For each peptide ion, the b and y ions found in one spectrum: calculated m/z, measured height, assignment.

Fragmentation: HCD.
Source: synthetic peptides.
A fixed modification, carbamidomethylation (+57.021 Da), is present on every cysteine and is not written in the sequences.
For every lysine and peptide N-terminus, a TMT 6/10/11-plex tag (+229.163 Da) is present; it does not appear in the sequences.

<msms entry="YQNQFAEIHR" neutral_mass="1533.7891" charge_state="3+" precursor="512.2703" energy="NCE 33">
<masses>156.593 175.119 213.135 277.656 312.178 313.174 386.709 393.234 425.262 521.292 554.305 625.342 635.335 763.394 772.410 900.469 910.462 981.499 1110.542</masses>
<heights>2.0 20.0 4.0 2.0 16.0 10.0 4.0 48.0 25.0 53.0 47.0 100.0 39.0 42.0 49.0 4.0 5.0 1.0 3.0</heights>
<assignment>"y2^2" "y1" "y3^2" "y4^2" "y2" "y5^2" "y6^2" "b1" "y3" "b2" "y4" "y5" "b3" "b4" "y6" "y7" "b5" "b6" "b7"</assignment>
</msms>

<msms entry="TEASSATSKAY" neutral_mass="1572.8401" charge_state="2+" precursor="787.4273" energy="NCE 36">
<masses>331.218 460.260 531.298 610.376 618.330 661.372 696.890 697.408 705.362 776.399 798.456 869.493 877.446 956.525 964.478 1043.557 1114.594 1243.637</masses>
<heights>38.0 81.0 45.0 28.0 35.0 100.0 72.0 70.0 40.0 42.0 42.0 28.0 34.0 32.0 19.0 43.0 42.0 28.0</heights>
<assignment>"b1" "b2" "b3" "y3" "b4" "b9^2" "b10^2" "y4" "b5" "b6" "y5" "y6" "b7" "y7" "b8" "y8" "y9" "y10"</assignment>
</msms>

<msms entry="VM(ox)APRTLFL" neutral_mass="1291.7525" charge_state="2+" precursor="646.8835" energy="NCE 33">
<masses>132.102 279.170 329.239 400.736 451.260 476.274 507.802 547.311 581.336 746.456 817.493 901.513 964.528</masses>
<heights>6.0 75.0 100.0 36.0 21.0 20.0 25.0 27.0 74.0 31.0 32.0 23.0 33.0</heights>
<assignment>"y1" "y2" "b1" "b5^2" "b6^2" "b2" "b7^2" "b3" "b8^2" "y6" "y7" "b6" "y8"</assignment>
</msms>

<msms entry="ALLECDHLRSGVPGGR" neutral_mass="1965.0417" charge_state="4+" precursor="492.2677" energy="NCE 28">
<masses>175.119 193.611 232.140 243.145 289.162 301.207 345.865 384.207 386.215 393.222 414.291 437.551 446.578 449.764 475.589 480.565 494.596 518.294 527.375 527.619 534.771 542.305 555.955 559.970 575.807 591.313 597.984 629.337 655.823 656.418 720.344 741.390 790.924 931.476</masses>
<heights>5.0 82.0 1.0 1.0 17.0 6.0 30.0 6.0 100.0 10.0 51.0 29.0 7.0 30.0 5.0 8.0 51.0 97.0 46.0 73.0 10.0 3.0 2.0 2.0 38.0 3.0 2.0 4.0 59.0 24.0 24.0 25.0 38.0 9.0</heights>
<assignment>"y1" "y4^2" "y2" "y5^2" "y3" "b1" "y10^3" "y11^3" "y4" "y8^2" "b2" "y12^3" "b9^3" "y9^2" "b10^3" "y13^3" "b11^3" "y10^2" "b3" "b12^3" "b7^2" "y6" "y15^3" "b13^3" "y11^2" "b8^2" "b15^3" "y7" "y12^2" "b4" "y13^2" "b11^2" "b12^2" "b6"</assignment>
</msms>

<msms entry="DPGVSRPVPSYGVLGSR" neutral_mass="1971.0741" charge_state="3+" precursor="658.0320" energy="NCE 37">
<masses>175.119 262.151 319.172 345.197 421.240 432.257 468.251 499.271 519.301 566.311 588.346 598.340 611.343 644.362 685.372 687.878 692.875 721.385 751.410 765.923 770.920 814.449 827.462 838.442 855.972 899.488 935.495 1131.616</masses>
<heights>14.0 1.0 3.0 67.0 25.0 3.0 6.0 6.0 4.0 1.0 4.0 13.0 4.0 3.0 3.0 1.0 2.0 13.0 3.0 1.0 13.0 100.0 4.0 3.0 4.0 3.0 19.0 14.0</heights>
<assignment>"y1" "y2" "y3" "b1" "b6^2" "y4" "y9^2" "b3" "b8^2" "y11^2" "y6" "b4" "b10^2" "y12^2" "b5" "y13^2" "b11^2" "b12^2" "y7" "y15^2" "b13^2" "y16^2" "b14^2" "y8" "b15^2" "b16^2" "y9" "y11"</assignment>
</msms>

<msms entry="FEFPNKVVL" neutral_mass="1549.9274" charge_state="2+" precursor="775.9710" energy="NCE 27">
<masses>231.170 377.239 506.281 611.355 653.350 660.889 687.497 710.424 864.445 898.592 1045.661 1174.703</masses>
<heights>1.0 15.0 30.0 19.0 23.0 75.0 2.0 100.0 1.0 14.0 8.0 4.0</heights>
<assignment>"y2" "b1" "b2" "b6^2" "b3" "b7^2" "y4" "b8^2" "b5" "y6" "y7" "y8"</assignment>
</msms>

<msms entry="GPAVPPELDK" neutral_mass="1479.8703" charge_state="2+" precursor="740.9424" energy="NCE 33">
<masses>287.192 376.276 384.244 415.745 455.282 464.271 491.303 554.350 604.387 651.403 733.429 830.482 877.498 927.535 1026.603 1105.609 1194.693</masses>
<heights>16.0 44.0 2.0 2.0 36.0 15.0 5.0 100.0 7.0 1.0 3.0 8.0 2.0 66.0 3.0 5.0 3.0</heights>
<assignment>"b1" "y1" "b2" "y5^2" "b3" "y6^2" "y2" "b4" "y3" "b5" "y4" "y5" "b7" "y6" "y7" "b9" "y9"</assignment>
</msms>

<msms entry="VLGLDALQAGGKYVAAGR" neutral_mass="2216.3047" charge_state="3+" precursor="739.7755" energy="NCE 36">
<masses>175.119 232.140 303.178 329.239 374.215 442.323 473.283 497.306 499.344 525.817 554.327 589.846 612.428 636.346 653.875 710.417 727.455 745.936 791.490 798.492 803.449 859.991 873.022 888.502 911.576 922.556 945.044 958.074 993.604 1022.104 1039.635 1050.626 1107.647 1110.672 1178.684 1306.743 1419.827 1490.864 1605.891</masses>
<heights>31.6 10.5 13.2 89.5 21.1 39.5 10.5 2.6 26.3 10.5 21.1 23.7 18.4 13.2 21.1 13.2 100.0 97.4 13.2 71.0 18.4 7.9 13.2 47.4 31.6 13.2 73.7 10.5 7.9 18.4 10.5 5.3 26.3 5.3 26.3 15.8 5.3 2.6 2.6</heights>
<assignment>"y1" "y2" "y3" "b1" "y4" "b2" "y5" "y7^2" "b3" "y8^2" "y9^2" "y10^2" "b4" "y6" "y11^2" "y12^2" "b5" "y13^2" "b12^2" "b6" "y14^2" "y15^2" "b13^2" "y16^2" "b7" "b14^2" "y17^2" "b15^2" "y7" "b17^2" "b8" "y8" "y9" "b9" "y10" "y11" "y12" "y13" "y14"</assignment>
</msms>

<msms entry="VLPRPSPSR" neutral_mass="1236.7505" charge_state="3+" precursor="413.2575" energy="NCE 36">
<masses>175.119 180.106 262.151 272.148 329.239 348.242 359.204 396.768 398.725 440.284 442.323 446.236 455.267 488.811 532.327 543.289 796.442 909.526</masses>
<heights>60.0 3.0 3.0 8.0 58.0 36.0 28.0 2.0 12.0 33.0 89.0 19.0 15.0 2.0 18.0 100.0 2.0 2.0</heights>
<assignment>"y1" "y3^2" "y2" "y5^2" "b1" "b4^2" "y3" "b5^2" "y7^2" "b6^2" "b2" "y4" "y8^2" "b7^2" "b8^2" "y5" "y7" "y8"</assignment>
</msms>

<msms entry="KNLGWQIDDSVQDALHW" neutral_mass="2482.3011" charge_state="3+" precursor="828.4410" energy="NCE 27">
<masses>205.097 294.218 342.156 351.239 407.781 436.292 455.240 526.277 529.332 587.428 593.361 641.304 649.903 701.471 707.416 764.930 769.363 808.446 814.555 857.980 868.431 871.577 922.009 955.463 979.523 1015.041 1070.490 1071.583</masses>
<heights>2.0 1.0 100.0 3.0 7.0 7.0 9.0 14.0 15.0 2.0 39.0 5.0 24.0 1.0 26.0 34.0 4.0 21.0 2.0 21.0 1.0 2.0 8.0 6.0 29.0 37.0 4.0 38.0</heights>
<assignment>"y1" "b1^2" "y2" "b2^2" "b3^2" "b4^2" "y3" "y4" "b5^2" "b1" "b6^2" "y5" "b7^2" "b2" "b8^2" "b9^2" "y6" "b10^2" "b3" "b11^2" "y7" "b4" "b12^2" "y8" "b13^2" "b14^2" "y9" "b15^2"</assignment>
</msms>